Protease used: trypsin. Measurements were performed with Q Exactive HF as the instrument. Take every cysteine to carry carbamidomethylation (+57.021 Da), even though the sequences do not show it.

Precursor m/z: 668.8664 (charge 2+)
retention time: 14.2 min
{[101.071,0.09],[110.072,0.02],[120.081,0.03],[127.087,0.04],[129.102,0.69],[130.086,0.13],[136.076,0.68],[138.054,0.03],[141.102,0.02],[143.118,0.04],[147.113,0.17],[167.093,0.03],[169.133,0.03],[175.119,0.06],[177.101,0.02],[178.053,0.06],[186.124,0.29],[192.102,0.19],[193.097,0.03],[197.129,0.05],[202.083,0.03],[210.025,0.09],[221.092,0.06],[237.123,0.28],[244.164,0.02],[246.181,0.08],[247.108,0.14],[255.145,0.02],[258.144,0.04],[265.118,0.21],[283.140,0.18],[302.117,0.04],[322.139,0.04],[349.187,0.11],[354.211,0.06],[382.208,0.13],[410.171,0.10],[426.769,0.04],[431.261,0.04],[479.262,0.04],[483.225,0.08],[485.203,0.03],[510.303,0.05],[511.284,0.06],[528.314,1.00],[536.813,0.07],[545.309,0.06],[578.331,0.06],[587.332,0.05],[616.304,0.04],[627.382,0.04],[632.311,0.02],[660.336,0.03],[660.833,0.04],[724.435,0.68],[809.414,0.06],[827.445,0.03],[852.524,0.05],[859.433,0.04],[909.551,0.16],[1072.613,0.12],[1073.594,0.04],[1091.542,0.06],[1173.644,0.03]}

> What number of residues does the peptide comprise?
Number of residues: 12.

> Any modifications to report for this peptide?
No, none to report.

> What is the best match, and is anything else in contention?
- YTYGKPVPGQVK (confident)

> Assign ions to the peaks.
y5 = 528.314 | y1-H2O = 129.102 | y7 = 724.435 | imm Y = 136.076 | internal GK = 186.124 | a2 = 237.123 | b2 = 265.118 | internal PGQ = 283.140 | y1 = 147.113 | y9 = 909.551 | b2-H2O = 247.108 | internal VPGQ = 382.208 | y1-NH3 = 130.086 | y10 = 1072.613 | internal YGK = 349.187 | b3-H2O = 410.171 | imm Q = 101.071 | y2 = 246.181 | y10++ = 536.813 | y11-H2O++ = 578.331 | b10 = 1091.542 | y7-NH3++ = 354.211 | y5-NH3 = 511.284 | b7 = 809.414 | internal YG = 221.092 | internal PV = 197.129 | y11++ = 587.332 | y8 = 852.524 | y8++ = 426.769 | internal TYG = 322.139 | y6 = 627.382 | internal PVPGQ = 479.262 | y4 = 431.261 | internal YG-CO = 193.097 | internal PV-CO = 169.133 | b4 = 485.203